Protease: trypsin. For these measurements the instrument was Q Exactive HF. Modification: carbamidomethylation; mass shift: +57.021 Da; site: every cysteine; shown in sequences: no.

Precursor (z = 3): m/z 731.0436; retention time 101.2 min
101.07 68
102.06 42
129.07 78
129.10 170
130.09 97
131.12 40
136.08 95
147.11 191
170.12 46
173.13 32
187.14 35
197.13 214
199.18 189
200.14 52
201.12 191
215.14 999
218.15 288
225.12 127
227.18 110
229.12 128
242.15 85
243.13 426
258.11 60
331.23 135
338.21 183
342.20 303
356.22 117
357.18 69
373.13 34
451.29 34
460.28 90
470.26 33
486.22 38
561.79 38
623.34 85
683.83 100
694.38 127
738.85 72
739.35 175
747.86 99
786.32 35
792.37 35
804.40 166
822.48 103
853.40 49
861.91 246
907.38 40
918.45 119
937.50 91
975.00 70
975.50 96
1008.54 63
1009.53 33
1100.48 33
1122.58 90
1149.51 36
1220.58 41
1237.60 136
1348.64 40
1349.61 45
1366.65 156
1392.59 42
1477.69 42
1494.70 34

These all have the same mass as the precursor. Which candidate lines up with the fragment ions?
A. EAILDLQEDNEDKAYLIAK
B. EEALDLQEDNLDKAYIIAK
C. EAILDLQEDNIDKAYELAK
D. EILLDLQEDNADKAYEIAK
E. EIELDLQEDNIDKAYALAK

D; EILLDLQEDNADKAYEIAK. Matched b and y ions stand at 3 for A, 3 for B, 8 for C, 22 for D and 5 for E.

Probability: 0.99
Peak identities: 147.11 -> y1, 218.15 -> y2, 331.23 -> y3, 460.28 -> y4, 623.34 -> y5, 694.38 -> y6, 822.48 -> y7, 937.50 -> y8, 1008.54 -> y9, 1122.58 -> y10, 561.79 -> y10^2+, 1237.60 -> y11, 1366.65 -> y12, 683.83 -> y12^2+, 1494.70 -> y13, 747.86 -> y13^2+, 804.40 -> y14^2+, 861.91 -> y15^2+, 918.45 -> y16^2+, 975.00 -> y17^2+, 243.13 -> b2, 356.22 -> b3, 129.10 -> y1-H2O, 130.09 -> y1-NH3, 200.14 -> y2-H2O, 201.12 -> y2-NH3, 1220.58 -> y11-NH3, 1348.64 -> y12-H2O, 738.85 -> y13-H2O^2+, 739.35 -> y13-NH3^2+, 853.40 -> y15-NH3^2+, 225.12 -> b2-H2O, 338.21 -> b3-H2O, 451.29 -> b4-H2O, 102.06 -> a1, 215.14 -> a2, 199.18 -> int. IL-CO, 227.18 -> int. IL, 229.12 -> int. LD, 242.15 -> int. LQ, 258.11 -> int. QE, 342.20 -> int. LLD, 357.18 -> int. DLQ, 373.13 -> int. QED, 470.26 -> int. LDLQ, 486.22 -> int. DLQE, 101.07 -> imm Q, 136.08 -> imm Y, 975.50 -> y17^2+ 13C